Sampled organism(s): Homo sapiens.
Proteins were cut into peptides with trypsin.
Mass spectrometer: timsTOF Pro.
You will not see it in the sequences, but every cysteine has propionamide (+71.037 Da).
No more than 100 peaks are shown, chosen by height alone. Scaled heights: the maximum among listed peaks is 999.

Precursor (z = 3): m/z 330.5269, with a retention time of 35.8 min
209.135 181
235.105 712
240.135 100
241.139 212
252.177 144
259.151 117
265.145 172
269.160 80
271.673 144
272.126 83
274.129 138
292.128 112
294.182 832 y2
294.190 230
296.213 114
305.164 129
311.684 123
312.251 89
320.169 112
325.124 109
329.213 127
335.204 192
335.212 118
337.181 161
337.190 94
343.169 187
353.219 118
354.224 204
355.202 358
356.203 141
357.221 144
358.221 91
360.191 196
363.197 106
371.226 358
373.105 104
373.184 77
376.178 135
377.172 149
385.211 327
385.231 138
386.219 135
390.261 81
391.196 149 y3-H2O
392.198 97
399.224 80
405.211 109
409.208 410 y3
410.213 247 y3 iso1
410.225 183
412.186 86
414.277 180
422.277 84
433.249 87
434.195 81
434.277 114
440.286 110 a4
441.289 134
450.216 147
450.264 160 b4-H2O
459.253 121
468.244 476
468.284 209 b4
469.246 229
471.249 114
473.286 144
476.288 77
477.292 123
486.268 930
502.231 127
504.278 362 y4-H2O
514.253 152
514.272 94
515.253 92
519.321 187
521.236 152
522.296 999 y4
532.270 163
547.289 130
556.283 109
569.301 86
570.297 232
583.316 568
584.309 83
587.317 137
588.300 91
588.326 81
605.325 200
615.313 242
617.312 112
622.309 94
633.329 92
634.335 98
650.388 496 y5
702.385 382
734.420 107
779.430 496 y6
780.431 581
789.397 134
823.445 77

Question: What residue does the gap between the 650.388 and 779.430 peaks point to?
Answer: The two peaks differ by 129.042; this matches glutamate (E), residue mass 129.043.

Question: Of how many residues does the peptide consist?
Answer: 8 amino acid residues.

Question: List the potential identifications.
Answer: LPEKLDFK
P(correct): 0.95

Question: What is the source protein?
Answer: Quinone oxidoreductase (CRYZ, Q08257), residues 117 to 124.

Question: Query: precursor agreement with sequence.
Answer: Error in ppm: -0.5 (calculated m/z 330.5271).

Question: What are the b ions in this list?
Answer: b4.